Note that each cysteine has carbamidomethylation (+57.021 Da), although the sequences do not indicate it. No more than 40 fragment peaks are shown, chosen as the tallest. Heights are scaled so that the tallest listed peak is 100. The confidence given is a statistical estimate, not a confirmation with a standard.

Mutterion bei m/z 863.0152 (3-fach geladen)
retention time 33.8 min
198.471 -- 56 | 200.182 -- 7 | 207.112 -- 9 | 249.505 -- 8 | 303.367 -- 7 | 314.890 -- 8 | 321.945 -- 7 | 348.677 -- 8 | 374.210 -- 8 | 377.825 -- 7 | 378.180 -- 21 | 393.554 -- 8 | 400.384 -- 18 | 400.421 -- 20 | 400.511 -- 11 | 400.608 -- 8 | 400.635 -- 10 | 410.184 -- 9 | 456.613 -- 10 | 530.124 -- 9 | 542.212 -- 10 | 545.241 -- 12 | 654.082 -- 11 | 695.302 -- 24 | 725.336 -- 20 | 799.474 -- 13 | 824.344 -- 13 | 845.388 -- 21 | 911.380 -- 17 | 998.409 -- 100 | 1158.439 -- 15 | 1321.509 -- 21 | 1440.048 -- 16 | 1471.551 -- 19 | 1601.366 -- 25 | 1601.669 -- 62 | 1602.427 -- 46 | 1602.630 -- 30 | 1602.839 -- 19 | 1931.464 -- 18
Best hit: [Gln->pyro-Glu]-QNFSHKPEDEAYCSSESTECAK - 0.90
Modified residues: cyclisation to pyroglutamate on the N-terminus
Formula: C106H155N29O43S2
Explained intensity: 32%
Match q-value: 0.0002
Neutral mass: 2586.024 Da
Peak labels:
y9: 998.41
y6: 695.30
y11: 1321.51
y3: 378.18
b6: 725.34
y8: 911.38
y10: 1158.44
y7: 824.34
int. PEDEA: 542.21

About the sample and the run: Species of origin: Schistosoma mansoni. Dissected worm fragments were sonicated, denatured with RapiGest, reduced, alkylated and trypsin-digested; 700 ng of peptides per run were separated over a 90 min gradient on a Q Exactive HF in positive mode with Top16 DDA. Sample details: material: esophageal fragment of adult worm; time: adult, 45 days after mouse infection. The digest was prepared with trypsin. Instrument: Q Exactive HF.